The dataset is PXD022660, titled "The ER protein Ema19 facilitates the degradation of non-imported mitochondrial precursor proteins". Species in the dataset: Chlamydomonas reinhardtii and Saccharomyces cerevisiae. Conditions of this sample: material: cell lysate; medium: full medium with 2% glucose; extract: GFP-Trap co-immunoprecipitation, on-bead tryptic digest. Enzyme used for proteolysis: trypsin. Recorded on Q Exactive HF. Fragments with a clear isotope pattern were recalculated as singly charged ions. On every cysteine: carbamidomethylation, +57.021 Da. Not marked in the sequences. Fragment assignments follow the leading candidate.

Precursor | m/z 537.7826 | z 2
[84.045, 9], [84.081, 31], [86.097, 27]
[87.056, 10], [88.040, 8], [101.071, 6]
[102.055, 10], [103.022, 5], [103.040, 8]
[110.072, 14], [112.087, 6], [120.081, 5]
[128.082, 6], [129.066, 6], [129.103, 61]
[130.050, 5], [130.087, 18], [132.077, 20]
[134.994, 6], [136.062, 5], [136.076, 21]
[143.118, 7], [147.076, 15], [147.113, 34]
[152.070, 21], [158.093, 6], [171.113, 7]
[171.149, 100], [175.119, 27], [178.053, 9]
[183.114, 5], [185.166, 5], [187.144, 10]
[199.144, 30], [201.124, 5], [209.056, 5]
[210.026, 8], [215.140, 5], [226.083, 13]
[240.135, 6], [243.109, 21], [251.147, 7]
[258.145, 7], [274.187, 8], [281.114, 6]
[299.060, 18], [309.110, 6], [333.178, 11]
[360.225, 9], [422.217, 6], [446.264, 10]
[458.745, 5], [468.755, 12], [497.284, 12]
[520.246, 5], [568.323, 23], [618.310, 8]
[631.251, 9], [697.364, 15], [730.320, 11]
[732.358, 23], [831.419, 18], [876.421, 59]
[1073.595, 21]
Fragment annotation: no ion series assigned
Top candidate: no confident match